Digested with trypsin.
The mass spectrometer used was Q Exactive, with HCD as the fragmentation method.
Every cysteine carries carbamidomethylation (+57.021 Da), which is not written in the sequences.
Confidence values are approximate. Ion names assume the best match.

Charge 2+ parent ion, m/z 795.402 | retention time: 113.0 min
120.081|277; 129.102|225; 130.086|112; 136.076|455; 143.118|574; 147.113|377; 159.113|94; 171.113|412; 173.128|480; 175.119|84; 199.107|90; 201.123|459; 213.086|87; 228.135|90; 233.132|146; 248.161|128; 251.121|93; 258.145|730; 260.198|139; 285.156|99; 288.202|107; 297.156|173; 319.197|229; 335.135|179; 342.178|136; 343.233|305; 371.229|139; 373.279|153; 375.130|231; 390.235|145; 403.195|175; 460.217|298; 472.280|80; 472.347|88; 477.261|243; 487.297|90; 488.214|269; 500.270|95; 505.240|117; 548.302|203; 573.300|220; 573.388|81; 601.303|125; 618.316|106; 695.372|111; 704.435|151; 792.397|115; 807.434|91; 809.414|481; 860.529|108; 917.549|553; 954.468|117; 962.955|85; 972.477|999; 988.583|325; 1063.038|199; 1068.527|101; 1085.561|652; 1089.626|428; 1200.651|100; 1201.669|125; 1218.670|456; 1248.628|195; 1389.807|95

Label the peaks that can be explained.
147.113 y1, 248.161 y2, 319.197 y3, 390.235 y4, 548.302 y6, 695.372 y7, 809.414 y8, 972.477 y9, 1085.561 y10, 1248.628 y11, 171.113 b2, 228.135 b3, 342.178 b4, 505.240 b5, 129.102 y1-H2O, 130.086 y1-NH3, 954.468 y9-H2O, 1068.527 y10-NH3, 488.214 b5-NH3, 601.303 b6-NH3, 143.118 a2, 285.156 LGN internal, 335.135 GNY internal, 120.081 F immonium, 136.076 Y immonium

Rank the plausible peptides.
GLGNYLYNFASAATK (99%)

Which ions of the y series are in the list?
y1, y2, y3, y4, y6, y7, y8, y9, y10 and y11.

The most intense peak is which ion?
That's y9 at m/z 972.477, in other words the last 9 residues (YNFASAATK), charge 1+.

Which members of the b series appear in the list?
b2, b3, b4 and b5.

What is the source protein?
Synapse-associated protein 1 (Syap1, Q9D5V6), residues 70 to 84.